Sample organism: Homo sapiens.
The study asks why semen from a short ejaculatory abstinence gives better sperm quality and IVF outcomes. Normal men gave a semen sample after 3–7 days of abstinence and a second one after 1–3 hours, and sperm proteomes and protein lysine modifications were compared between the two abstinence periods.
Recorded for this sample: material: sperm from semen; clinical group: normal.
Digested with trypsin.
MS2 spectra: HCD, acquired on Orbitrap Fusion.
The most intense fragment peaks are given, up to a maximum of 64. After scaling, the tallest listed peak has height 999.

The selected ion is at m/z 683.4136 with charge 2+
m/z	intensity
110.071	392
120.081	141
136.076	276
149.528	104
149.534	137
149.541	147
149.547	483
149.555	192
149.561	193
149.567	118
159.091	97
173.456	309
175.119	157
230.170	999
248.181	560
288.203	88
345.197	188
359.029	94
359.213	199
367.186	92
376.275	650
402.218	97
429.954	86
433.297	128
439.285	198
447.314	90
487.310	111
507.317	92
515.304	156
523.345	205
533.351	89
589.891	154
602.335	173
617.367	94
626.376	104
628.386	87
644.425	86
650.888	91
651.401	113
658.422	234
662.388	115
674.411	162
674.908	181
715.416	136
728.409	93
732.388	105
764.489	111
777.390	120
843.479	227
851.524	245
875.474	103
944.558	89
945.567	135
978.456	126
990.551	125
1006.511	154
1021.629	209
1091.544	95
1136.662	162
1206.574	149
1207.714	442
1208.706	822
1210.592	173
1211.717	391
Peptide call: [+229.1629]-DGLSLQFK[+229.1629], 99%
Error: +4.2 ppm
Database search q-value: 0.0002
Protein's organism: Homo sapiens
Neutral mass: 1364.813 Da
Peak labels: 120.081: F immonium, 230.170: intact tag, 345.197: b1, 376.275: y1, 402.218: b2, 487.310: a3, 515.304: b3, 523.345: y2, 602.335: b4, 651.401: y3, 674.411: parent-H2O++, 674.908: parent-H2O++ isotope, 715.416: b5, 764.489: y4, 843.479: b6, 851.524: y5, 990.551: b7, 1021.629: y7